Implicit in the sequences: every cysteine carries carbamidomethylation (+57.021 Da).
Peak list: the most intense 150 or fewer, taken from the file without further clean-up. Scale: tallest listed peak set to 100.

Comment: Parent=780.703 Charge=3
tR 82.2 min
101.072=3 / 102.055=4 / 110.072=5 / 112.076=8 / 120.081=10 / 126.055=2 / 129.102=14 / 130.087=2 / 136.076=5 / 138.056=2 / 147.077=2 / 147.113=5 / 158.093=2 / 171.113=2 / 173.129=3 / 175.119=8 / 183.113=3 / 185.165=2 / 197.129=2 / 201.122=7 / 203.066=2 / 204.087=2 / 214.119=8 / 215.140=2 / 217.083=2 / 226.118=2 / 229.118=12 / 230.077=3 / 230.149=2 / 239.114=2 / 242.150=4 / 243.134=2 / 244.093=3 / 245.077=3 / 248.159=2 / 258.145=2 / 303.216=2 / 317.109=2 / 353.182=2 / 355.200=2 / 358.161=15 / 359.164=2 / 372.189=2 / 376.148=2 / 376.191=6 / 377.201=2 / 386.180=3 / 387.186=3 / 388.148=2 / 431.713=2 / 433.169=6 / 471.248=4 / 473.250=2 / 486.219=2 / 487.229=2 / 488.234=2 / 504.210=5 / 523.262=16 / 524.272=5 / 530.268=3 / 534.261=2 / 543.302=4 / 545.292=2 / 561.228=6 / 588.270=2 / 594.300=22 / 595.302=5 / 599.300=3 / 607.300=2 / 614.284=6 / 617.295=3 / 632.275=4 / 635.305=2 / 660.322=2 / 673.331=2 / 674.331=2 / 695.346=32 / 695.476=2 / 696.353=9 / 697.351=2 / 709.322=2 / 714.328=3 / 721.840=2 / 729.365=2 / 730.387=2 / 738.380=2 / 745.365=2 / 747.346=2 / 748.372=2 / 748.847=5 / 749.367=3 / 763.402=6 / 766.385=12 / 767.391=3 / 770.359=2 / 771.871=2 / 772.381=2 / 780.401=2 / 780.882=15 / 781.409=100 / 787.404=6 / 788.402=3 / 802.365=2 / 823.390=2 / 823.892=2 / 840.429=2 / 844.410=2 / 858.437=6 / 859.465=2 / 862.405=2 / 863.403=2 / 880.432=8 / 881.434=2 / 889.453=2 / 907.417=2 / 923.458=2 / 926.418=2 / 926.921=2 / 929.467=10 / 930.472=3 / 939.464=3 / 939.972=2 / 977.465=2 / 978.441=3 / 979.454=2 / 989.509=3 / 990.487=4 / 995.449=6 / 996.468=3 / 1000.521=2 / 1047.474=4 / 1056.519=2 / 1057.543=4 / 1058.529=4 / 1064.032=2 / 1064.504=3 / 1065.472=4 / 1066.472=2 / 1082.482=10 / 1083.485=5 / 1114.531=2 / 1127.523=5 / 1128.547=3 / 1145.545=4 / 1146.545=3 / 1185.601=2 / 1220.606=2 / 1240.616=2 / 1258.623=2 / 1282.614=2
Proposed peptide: LDELQDKSESLSDNATAFSNR, 0.99
PTMs: none; Calculated mass: 2339.0877 Da; Cleavages seen: 17 of 20; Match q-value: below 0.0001; Organism: Mus musculus; Observed mass: 2339.087 Da; Residues whose order the peaks leave open: L1-D2, K7-S8, S19-N20
Ion assignments: 175.119: y1, 376.191: y3, 523.262: y4, 594.300: y5, 695.346: y6, 766.385: y7, 880.432: y8, 995.449: y9, 1082.482: y10, 1282.614: y12, 229.118: b2, 358.161: b3, 471.248: b4, 599.300: b5, 714.328: b6, 929.467: b8, 1145.545: b10, 1258.623: b11, 673.331: b12 2+, 823.390: b15 2+, 158.093: y1-NH3, 748.372: y7-H2O, 749.367: y7-NH3, 862.405: y8-H2O, 431.713: y8-H2O 2+, 978.441: y9-NH3, 1065.472: y10-NH3, 926.418: y17-H2O 2+, 926.921: y17-NH3 2+, 1047.474: y19-H2O 2+, 1127.523: b10-H2O, 1240.616: b11-H2O, 721.840: b13-H2O 2+, 201.122: a2, 203.066: int(SD), 215.140: int(EL-CO), 217.083: int(SE), 230.077: int(DN), 242.150: int(LQ), 243.134: int(EL), 244.093: int(QD), 245.077: int(DE), 317.109: int(SDN), 372.189: int(QDK), 388.148: int(SDNA), 486.219: int(DELQ), 101.072: Imm-Q, 102.055: Imm-E, 120.081: Imm-F, 359.164: b3 isotope, 595.302: y5 isotope, 696.353: y6 isotope, 697.351: y6 2nd isotope, 767.391: y7 isotope, 823.892: b15 2+ isotope, 863.403: y8-H2O isotope, 881.434: y8 isotope, 930.472: b8 isotope, 1066.472: y10-NH3 isotope, 1083.485: y10 isotope, 1146.545: b10 isotope

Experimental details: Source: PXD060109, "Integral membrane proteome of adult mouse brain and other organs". Taxon: Mus musculus. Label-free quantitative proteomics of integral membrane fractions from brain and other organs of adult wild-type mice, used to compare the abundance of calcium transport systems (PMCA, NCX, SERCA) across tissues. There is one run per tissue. The sample: genotype: wild type; material: forebrain; extract: integral membrane fraction (carbonate-extracted); time: adult. Proteolytic enzyme: trypsin.